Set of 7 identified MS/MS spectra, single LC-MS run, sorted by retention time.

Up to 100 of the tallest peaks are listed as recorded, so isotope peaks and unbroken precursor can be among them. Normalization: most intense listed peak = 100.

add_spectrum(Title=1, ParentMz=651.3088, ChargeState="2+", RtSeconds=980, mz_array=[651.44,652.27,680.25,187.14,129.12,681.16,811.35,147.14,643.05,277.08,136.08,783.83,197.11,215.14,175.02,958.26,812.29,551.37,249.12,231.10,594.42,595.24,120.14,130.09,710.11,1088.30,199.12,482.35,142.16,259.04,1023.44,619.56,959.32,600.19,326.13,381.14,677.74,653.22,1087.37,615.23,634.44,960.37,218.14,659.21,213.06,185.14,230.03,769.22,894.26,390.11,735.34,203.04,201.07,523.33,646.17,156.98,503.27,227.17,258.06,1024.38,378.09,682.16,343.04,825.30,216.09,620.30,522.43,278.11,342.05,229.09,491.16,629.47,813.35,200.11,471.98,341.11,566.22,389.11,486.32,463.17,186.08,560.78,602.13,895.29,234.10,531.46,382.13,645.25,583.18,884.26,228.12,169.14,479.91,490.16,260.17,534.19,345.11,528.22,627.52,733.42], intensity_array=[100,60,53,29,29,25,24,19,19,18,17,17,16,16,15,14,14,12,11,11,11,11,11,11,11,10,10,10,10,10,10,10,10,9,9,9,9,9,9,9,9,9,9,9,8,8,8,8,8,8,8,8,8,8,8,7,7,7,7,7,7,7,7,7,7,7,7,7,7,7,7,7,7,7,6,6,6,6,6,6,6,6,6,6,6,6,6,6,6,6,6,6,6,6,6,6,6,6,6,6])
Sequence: ITEM[Oxidation]MPTTYAK (confidence 0.98)
Theoretical neutral mass: 1300.6043 Da
Intensity explained: 30%
Backbone bonds with an ion: 9 of 10
Ion assignments:
- 147.14: y1
- 218.14: y2
- 381.14: y3
- 482.35: y4
- 583.18: y5
- 680.25: y6
- 811.35: y7
- 958.26: y8
- 479.91: y8²⁺
- 1087.37: y9
- 215.14: b2
- 491.16: b4
- 129.12: y1-H2O
- 197.11: b2-H2O
- 326.13: b3-H2O
- 187.14: a2
- 463.17: a4
- 136.08: immonium Y
- 681.16: y6 M+1
- 812.29: y7 M+1
- 959.32: y8 M+1

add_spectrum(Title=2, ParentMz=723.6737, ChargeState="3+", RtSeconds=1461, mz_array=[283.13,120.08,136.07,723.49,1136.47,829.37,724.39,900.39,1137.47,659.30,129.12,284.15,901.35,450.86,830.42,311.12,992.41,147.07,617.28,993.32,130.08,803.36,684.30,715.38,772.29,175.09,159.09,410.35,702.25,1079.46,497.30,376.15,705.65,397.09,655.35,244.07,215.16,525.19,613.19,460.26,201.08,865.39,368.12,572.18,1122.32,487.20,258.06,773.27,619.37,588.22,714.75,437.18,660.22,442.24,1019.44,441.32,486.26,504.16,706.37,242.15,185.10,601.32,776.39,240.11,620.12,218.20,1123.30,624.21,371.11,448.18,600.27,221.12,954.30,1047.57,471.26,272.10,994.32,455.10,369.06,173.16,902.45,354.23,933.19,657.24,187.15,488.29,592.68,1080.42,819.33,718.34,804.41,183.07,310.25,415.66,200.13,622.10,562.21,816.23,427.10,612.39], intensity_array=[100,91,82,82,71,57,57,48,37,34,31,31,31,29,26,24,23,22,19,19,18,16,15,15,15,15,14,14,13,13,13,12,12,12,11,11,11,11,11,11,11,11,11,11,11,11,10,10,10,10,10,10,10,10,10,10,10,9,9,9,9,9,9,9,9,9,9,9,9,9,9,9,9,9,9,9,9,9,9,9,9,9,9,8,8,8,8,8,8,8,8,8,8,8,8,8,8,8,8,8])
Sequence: FSHDSQYQEFPWLQTQK (confidence 0.99)
Theoretical neutral mass: 2167.9963 Da
Intensity explained: 30%
Backbone bonds with an ion: 10 of 16
Ion assignments:
- 147.07: y1
- 376.15: y3
- 504.16: y4
- 617.28: y5
- 803.36: y6
- 900.39: y7
- 450.86: y7²⁺
- 1047.57: y8
- 244.07: b4²⁺
- 702.25: b6
- 497.30: b8²⁺
- 1122.32: b9
- 562.21: b9²⁺
- 129.12: y1-H2O
- 258.06: y2-NH3
- 600.27: y5-NH3
- 487.20: b4 or y4-NH3
- 120.08: immonium F
- 136.07: immonium Y
- 159.09: immonium W
- 804.41: y6 M+1
- 901.35: y7 M+1
- 1123.30: b9 M+1

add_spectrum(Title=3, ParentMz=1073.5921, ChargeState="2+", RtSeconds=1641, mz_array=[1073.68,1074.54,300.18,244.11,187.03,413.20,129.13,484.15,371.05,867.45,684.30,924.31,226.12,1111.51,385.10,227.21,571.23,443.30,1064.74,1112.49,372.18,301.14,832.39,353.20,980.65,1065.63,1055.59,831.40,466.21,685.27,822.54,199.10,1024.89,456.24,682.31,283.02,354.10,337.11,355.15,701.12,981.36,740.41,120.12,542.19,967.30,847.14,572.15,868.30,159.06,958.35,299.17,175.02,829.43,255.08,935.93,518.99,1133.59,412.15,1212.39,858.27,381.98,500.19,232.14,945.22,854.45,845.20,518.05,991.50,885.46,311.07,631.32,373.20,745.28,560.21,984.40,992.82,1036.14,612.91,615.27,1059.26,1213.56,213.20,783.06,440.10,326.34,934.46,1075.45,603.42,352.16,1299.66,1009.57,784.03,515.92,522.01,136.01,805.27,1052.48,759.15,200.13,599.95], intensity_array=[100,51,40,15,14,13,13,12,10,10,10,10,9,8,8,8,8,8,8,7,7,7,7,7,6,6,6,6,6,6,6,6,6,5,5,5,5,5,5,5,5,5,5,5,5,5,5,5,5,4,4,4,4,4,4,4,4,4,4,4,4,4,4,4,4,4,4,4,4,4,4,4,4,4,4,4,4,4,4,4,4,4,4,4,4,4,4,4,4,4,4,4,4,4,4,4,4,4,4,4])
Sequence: SVLIAFDTSTGAEAVLQAKPK (confidence 0.99)
Theoretical neutral mass: 2145.1681 Da
Intensity explained: 29%
Backbone bonds with an ion: 13 of 20
Ion assignments:
- 244.11: y2
- 443.30: y4
- 571.23: y5
- 684.30: y6
- 854.45: y8
- 1111.51: y11
- 1299.66: y13
- 980.65: y19²⁺
- 187.03: b2
- 300.18: b3
- 413.20: b4
- 484.15: b5
- 631.32: b6
- 934.46: b9
- 129.13: y1-H2O
- 226.12: y2-H2O
- 466.21: b5-H2O
- 829.43: b8-H2O
- 159.06: a2
- 456.24: a5
- 1064.74: p-H2O²⁺
- 120.12: immonium F
- 1112.49: y11 M+1

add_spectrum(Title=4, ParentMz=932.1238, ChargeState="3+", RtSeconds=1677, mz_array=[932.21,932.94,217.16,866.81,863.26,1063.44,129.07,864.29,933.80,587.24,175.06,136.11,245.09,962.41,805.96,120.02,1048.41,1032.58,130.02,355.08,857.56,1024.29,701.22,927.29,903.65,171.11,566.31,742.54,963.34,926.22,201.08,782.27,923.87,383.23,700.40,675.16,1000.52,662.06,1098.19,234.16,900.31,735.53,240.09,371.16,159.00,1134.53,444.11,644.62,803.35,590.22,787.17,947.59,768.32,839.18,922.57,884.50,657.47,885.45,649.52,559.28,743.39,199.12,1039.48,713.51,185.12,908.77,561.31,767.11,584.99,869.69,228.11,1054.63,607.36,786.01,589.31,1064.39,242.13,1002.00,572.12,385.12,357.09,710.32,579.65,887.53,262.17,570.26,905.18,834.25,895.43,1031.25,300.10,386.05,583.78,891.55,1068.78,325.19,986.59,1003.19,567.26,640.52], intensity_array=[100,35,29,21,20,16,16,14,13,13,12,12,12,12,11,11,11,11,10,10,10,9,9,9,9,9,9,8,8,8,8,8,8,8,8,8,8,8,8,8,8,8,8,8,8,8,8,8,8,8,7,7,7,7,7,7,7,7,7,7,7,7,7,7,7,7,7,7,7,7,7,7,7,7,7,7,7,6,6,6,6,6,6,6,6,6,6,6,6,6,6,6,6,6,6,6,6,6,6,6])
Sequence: MLSSLSIHQFMGVDNATVYLESHSK (confidence 0.90)
Theoretical neutral mass: 2793.3466 Da
Intensity explained: 24%
Backbone bonds with an ion: 9 of 24
Ion assignments:
- 234.16: y2
- 371.16: y3
- 587.24: y5
- 700.40: y6
- 863.26: y7
- 962.41: y8
- 1063.44: y9
- 1134.53: y10
- 245.09: b2
- 866.81: b16²⁺
- 1048.41: b19²⁺
- 129.07: y1-H2O
- 217.16: a2
- 926.22: p-H2O³⁺
- 120.02: immonium F
- 136.11: immonium Y
- 864.29: y7 M+1
- 1064.39: y9 M+1

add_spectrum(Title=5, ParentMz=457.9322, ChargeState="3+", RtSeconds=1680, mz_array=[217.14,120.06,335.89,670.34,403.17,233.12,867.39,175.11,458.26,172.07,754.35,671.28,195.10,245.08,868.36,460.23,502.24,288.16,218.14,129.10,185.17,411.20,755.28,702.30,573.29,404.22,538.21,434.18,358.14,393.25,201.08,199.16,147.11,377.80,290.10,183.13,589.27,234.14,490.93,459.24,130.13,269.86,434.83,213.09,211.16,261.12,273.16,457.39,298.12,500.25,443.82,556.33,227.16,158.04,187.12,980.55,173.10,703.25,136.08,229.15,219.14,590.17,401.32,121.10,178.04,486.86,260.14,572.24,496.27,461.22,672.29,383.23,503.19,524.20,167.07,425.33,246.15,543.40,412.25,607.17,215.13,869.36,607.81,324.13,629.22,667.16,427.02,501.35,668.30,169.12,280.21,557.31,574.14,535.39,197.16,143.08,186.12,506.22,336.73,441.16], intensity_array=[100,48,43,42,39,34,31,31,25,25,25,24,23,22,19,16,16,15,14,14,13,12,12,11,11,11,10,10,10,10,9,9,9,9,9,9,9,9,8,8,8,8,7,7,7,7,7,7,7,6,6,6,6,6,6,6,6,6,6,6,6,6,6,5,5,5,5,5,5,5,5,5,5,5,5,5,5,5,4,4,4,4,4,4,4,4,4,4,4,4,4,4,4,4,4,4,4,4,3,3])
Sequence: FIMILSEHLLR (confidence 0.99)
Theoretical neutral mass: 1370.7744 Da
Intensity explained: 27%
Backbone bonds with an ion: 8 of 10
Ion assignments:
- 175.11: y1
- 288.16: y2
- 401.32: y3
- 201.08: y3²⁺
- 538.21: y4
- 754.35: y6
- 377.80: y6²⁺
- 867.39: y7
- 434.18: y7²⁺
- 290.10: y7³⁺
- 980.55: y8
- 490.93: y8²⁺
- 556.33: y9²⁺
- 261.12: b2
- 233.12: a2
- 120.06: immonium F
- 755.28: y6 M+1
- 868.36: y7 M+1

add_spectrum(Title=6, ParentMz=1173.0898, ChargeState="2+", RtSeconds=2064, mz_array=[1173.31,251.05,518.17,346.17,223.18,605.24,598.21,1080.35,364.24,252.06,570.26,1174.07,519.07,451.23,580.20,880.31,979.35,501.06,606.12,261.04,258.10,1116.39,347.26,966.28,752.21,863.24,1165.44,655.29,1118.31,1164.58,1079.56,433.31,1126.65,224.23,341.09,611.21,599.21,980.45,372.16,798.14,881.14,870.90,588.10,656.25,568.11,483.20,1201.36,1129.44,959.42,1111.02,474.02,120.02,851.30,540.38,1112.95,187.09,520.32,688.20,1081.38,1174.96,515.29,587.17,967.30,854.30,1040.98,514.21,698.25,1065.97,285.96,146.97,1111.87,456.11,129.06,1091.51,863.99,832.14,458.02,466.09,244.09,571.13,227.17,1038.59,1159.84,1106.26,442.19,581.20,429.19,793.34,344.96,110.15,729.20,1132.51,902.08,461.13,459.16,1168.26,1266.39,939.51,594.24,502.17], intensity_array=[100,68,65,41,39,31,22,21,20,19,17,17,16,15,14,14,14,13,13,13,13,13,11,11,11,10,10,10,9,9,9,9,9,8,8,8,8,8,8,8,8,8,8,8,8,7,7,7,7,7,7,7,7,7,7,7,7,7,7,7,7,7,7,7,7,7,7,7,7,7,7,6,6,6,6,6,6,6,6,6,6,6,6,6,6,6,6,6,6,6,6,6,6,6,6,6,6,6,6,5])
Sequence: HLLSFGPVDLWTVQFSPC[Carbamidomethyl]NK (confidence 0.99)
Theoretical neutral mass: 2344.1674 Da
Intensity explained: 50%
Backbone bonds with an ion: 15 of 19
Ion assignments:
- 146.97: y1
- 261.04: y2
- 518.17: y4
- 605.24: y5
- 880.31: y7
- 979.35: y8
- 1080.35: y9
- 1266.39: y10
- 251.05: b2
- 364.24: b3
- 451.23: b4
- 598.21: b5
- 655.29: b6
- 851.30: b8
- 966.28: b9
- 1079.56: b10
- 501.06: y4-NH3
- 587.17: y5-H2O
- 588.10: y5-NH3
- 863.24: y7-NH3
- 346.17: b3-H2O
- 580.20: b5-H2O
- 223.18: a2
- 570.26: a5
- 752.21: y6 or b7
- 120.02: immonium F
- 502.17: y4-NH3 M+1
- 519.07: y4 M+1
- 581.20: b5-H2O M+1
- 599.21: b5 M+1
- 606.12: y5 M+1
- 881.14: y7 M+1
- 967.30: b9 M+1
- 980.45: y8 M+1
- 1081.38: y9 M+1

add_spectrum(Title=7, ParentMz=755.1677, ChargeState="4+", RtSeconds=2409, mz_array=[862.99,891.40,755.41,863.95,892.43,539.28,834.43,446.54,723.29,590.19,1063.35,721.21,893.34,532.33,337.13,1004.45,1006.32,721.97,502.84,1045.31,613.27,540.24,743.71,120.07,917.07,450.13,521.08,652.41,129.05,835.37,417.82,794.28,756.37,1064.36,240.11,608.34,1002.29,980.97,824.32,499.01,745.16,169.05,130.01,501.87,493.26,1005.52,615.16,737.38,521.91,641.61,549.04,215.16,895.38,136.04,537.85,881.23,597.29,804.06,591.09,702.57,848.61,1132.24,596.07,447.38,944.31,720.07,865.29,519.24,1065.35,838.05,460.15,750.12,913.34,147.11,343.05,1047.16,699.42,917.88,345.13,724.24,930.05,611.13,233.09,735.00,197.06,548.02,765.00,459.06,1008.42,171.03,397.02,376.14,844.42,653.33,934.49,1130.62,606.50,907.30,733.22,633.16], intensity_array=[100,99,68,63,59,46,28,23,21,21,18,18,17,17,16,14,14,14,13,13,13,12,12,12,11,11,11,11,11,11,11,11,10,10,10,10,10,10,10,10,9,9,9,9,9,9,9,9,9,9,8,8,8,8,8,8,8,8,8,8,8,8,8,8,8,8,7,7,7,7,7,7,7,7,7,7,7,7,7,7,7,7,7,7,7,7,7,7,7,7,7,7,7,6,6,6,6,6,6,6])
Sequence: AVAAM[Oxidation]TSSSLAGMVPPAALASILPAALPVAPR (confidence 0.90)
Theoretical neutral mass: 3016.6453 Da
Intensity explained: 35%
Backbone bonds with an ion: 11 of 31
Ion assignments:
- 343.05: y3
- 539.28: y5
- 652.41: y6
- 723.29: y7
- 891.40: y9
- 1004.45: y10
- 502.84: y10²⁺
- 862.99: y18²⁺
- 171.03: b2
- 460.15: b5
- 1006.32: b11
- 1063.35: b12
- 794.28: y8 or a9
- 540.24: y5 M+1
- 724.24: y7 M+1
- 892.43: y9 M+1
- 1005.52: y10 M+1
- 1064.36: b12 M+1

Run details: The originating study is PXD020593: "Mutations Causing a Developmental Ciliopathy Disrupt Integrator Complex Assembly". Species in the dataset: Drosophila melanogaster and Homo sapiens. The proteins had been digested by trypsin. Instrument used: Orbitrap Fusion. The fragment scans are low resolution (about ±0.5 m/z).